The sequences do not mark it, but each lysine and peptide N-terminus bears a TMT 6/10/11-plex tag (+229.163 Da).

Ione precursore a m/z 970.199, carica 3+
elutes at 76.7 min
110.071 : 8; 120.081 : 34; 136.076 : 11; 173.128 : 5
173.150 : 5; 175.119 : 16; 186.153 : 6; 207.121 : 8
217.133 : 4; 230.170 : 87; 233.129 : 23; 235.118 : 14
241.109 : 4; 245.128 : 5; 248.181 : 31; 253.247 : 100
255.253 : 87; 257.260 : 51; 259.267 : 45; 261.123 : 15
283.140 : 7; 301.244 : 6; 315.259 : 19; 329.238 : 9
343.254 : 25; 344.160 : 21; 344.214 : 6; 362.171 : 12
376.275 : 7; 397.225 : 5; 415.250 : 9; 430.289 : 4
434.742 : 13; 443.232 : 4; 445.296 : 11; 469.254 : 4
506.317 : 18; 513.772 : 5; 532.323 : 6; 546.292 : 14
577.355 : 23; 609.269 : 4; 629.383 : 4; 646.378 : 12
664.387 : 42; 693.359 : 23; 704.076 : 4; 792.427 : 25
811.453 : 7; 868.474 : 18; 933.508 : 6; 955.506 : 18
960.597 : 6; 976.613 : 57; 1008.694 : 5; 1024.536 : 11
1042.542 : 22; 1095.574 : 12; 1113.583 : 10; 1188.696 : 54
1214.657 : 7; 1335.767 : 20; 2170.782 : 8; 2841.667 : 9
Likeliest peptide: IYASFGSSAPYTVFPDSKPFLR
Confidence in the match: high
Theoretical neutral mass: 2907.5577 Da
Intensity explained: 48%
Bonds covered: 15 of 21
From protein: Haloacid dehalogenase-like hydrolase domain-containing protein 3 (KIW84_014187, A0A9D5BM27)
Residues: 103-124
Organism: Pisum sativum
Residues whose order the peaks leave open: P10-V13, P15-D16, P19-L21
Explained peaks: 120.08 -> immonium F, 136.08 -> immonium Y, 175.12 -> y1, 230.17 -> cleaved tag, 315.26 -> a1, 343.25 -> b1, 344.16 -> PYT-H2O internal, 362.17 -> PYT internal, 445.30 -> y5++, 506.32 -> b2, 532.32 -> y4, 577.36 -> b3, 646.38 -> b4-H2O, 664.39 -> b4, 811.45 -> b5, 868.47 -> b6, 955.51 -> b7, 976.61 -> y6, 1024.54 -> b8-H2O, 1042.54 -> b8, 1095.57 -> b9-H2O, 1113.58 -> b9, 1188.70 -> y8, 1335.77 -> y9

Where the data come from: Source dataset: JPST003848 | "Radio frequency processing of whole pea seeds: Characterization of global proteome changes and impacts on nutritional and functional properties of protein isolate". Taxonomy: Lathyrus oleraceus subsp. oleraceus. The sample: material: seed protein isolate. Cleavage enzyme: trypsin. Data acquired on Q Exactive.